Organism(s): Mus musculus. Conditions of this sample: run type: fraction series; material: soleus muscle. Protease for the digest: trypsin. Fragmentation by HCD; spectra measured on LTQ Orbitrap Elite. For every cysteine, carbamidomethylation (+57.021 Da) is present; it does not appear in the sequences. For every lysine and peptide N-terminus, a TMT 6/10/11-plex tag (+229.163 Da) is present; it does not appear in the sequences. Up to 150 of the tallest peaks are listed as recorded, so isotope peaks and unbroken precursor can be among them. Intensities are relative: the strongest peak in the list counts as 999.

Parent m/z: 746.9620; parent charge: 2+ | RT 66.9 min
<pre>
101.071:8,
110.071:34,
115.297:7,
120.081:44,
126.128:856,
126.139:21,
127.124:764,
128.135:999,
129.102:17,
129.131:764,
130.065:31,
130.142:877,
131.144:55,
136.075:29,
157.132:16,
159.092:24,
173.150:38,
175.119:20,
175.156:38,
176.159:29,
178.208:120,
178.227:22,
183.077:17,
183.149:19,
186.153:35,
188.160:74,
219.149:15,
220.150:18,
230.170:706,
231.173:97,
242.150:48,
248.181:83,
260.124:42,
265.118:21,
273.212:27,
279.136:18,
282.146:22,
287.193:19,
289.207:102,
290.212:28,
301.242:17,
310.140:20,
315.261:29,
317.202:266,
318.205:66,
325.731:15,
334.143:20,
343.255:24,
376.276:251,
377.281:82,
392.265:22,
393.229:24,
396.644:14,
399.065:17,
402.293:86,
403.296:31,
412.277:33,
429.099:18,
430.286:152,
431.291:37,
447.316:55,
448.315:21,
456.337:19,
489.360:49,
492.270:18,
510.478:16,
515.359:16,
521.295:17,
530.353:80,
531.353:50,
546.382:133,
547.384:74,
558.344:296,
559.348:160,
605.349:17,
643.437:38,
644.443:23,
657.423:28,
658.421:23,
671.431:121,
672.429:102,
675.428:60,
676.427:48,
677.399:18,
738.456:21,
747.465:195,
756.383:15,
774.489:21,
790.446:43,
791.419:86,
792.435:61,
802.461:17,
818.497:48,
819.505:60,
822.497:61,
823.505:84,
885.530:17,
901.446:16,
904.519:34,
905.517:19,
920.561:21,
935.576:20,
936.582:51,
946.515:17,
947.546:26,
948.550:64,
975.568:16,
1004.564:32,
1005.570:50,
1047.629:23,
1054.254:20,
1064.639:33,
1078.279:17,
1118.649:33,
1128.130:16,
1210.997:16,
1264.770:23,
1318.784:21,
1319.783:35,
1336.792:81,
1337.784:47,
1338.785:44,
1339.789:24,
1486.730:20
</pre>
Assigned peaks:
101.071	imm. Q
120.081	imm. F
126.128	tag reporter
127.124	tag reporter
128.135	tag reporter
129.131	tag reporter
130.142	tag reporter
131.144	tag reporter
230.170	tag ion
231.173	tag ion iso1
289.207	a1
290.212	a1 iso1
317.202	b1
318.205	b1 iso1
334.143	int. FEG
376.276	y1
377.281	y1 iso1
402.293	a2
403.296	a2 iso1
412.277	b2-H2O
430.286	b2
431.291	b2 iso1
489.360	y2
530.353	a3
531.353	a3 iso1
546.382	y3
547.384	y3 iso1
558.344	b3
559.348	b3 iso1
643.437	a4
644.443	a4 iso1
671.431	b4
672.429	b4 iso1
675.428	y4
676.427	y4 iso1
738.456	precursor-NH3^2
818.497	b5
822.497	y5
935.576	y6
947.546	b6
1004.564	b7
Putative peptide: SLQLFEGLK
Estimated confidence: 0.99
Other possibilities: none
Modifications: only the fixed ones
Formula: C64[13C]8H119N13[15N]2O18
Matched intensity: 74%
Backbone bonds with an ion: 8 of 8
Termini: one end was not made by the enzyme
Residues the ladder does not order: none